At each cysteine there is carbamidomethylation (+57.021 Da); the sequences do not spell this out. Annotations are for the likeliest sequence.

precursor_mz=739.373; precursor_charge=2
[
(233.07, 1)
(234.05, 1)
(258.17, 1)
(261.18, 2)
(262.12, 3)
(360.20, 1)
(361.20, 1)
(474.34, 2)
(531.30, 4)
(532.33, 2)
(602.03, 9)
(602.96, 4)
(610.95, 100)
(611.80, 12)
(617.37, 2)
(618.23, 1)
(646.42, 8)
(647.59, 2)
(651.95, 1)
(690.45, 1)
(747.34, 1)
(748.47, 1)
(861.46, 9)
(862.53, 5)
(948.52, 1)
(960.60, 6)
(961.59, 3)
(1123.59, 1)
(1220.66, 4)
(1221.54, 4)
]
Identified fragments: y11²⁺ (610.95); y8 (861.46); y11-H2O²⁺ (602.03); y6 (646.42); y9 (960.60); y8+i (862.53); y5 (531.30); y11 (1220.66); y9+i (961.59); y2 (262.12); b5 (617.37); y6+i (647.59); y5+i (532.33); y4 (474.34); b2 (258.17)
Sequences that fit: {"WAPYVNTN[+0.9840]GLVSR": 0.95}
PTMs: deamidation on N8
Theoretical neutral mass: 1476.7361 Da
Cleavages seen: 7 of 12
Observed mass: 1476.731 Da
Residues the ladder does not order: W1-A2, P3-Y4, N6-T7, L10-V11, S12-R13

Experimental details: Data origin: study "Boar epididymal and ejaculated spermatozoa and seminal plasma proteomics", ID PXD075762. The sample was sourced from Sus scrofa domesticus. Conditions of this sample: strain: Pietrain; material: ejaculated spermatozoa; health: mature fertile; fraction: gel band 3; extract: SDS extraction, SDS-PAGE in-gel tryptic digest. Enzyme: trypsin. Spectra were acquired by CID fragmentation; the instrument was LTQ Orbitrap Velos. Low-resolution MS/MS; allow 0.5 m/z on fragment masses.